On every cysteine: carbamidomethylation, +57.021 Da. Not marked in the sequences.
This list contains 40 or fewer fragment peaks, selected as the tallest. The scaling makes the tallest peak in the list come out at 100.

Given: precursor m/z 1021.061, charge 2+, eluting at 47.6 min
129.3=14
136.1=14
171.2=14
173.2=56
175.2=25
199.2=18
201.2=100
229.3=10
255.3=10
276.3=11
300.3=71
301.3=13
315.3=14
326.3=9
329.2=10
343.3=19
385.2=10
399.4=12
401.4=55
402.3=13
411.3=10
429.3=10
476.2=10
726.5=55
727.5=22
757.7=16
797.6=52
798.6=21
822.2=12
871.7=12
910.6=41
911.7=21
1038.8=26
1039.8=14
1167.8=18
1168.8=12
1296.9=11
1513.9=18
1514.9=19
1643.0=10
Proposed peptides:
* TVVVEGCEEKLAPLDLIR (0.90)
PTMs: only the fixed ones | Formula: C89H153N23O29S | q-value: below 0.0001 | Source protein: Putative selenoprotein YdfZ (ydfZ, P64465) | Position in protein: 46-63 | Taxon: Escherichia coli | Measured neutral mass: 2040.107 Da | Order not fixed by the main ion series: T1-V2, G6-C7, P13-D15
Annotation: 173.2 is a2, 175.2 is y1, 201.2 is b2, 300.3 is b3, 399.4 is b4, 401.4 is y3, 402.3 is y3 isotope, 726.5 is y6, 757.7 is y13^2, 797.6 is y7, 798.6 is y7 isotope, 822.2 is y14^2, 871.7 is y15^2, 910.6 is y8, 911.7 is y8 isotope, 1038.8 is y9, 1039.8 is y9 isotope, 1167.8 is y10, 1168.8 is y10 isotope, 1296.9 is y11, 1513.9 is y13, 1514.9 is y13 isotope, 1643.0 is y14

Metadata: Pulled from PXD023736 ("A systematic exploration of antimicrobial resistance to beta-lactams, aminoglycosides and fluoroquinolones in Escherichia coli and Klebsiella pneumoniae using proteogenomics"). The analysed material came from Escherichia coli. Conditions of this sample: material: cell pellet; medium: Mueller-Hinton II broth; time: overnight culture. The protease here was trypsin. Fragmentation was carried out by HCD, with Orbitrap Fusion Lumos as the instrument. MS2 resolution: low (0.5 m/z tolerance).